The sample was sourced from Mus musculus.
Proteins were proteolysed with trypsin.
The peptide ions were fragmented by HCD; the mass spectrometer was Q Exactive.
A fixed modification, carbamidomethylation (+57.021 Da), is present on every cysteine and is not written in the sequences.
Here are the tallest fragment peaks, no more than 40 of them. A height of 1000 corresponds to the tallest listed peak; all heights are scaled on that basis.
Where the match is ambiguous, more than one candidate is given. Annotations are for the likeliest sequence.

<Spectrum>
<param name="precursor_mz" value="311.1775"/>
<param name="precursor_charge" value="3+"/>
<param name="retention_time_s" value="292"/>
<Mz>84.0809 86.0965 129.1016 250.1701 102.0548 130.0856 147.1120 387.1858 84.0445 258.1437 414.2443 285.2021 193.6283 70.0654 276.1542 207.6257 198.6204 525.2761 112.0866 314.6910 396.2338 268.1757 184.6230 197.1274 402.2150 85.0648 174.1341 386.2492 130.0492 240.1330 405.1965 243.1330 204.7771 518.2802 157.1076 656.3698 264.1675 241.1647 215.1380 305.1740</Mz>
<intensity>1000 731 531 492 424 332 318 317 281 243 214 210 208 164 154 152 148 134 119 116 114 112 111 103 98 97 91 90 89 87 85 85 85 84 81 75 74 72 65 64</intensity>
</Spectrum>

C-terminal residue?
Lysine (K).

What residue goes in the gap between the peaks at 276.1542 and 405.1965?
The match is glutamate (E): gap 129.0423, residue mass 129.0426.

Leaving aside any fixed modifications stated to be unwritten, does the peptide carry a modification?
No, none.

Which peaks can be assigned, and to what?
84.0445	immonium E-H2O
84.0809	immonium K-NH3
86.0965	immonium L/I
102.0548	immonium E
112.0866	immonium R-NH3
129.1016	y1-H2O
130.0856	y1-NH3
147.1120	y1
198.6204	b3-H2O²⁺
207.6257	b3²⁺
215.1380	internal EL-CO
243.1330	internal EL
258.1437	y2-H2O
264.1675	b4²⁺
268.1757	b2-NH3
276.1542	y2
285.2021	b2
305.1740	parent-H2O³⁺
386.2492	a3
387.1858	y3-H2O
396.2338	b3-H2O
405.1965	y3
414.2443	b3
518.2802	y4
656.3698	b5

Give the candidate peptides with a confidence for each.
{"RKELEEK": "99%"}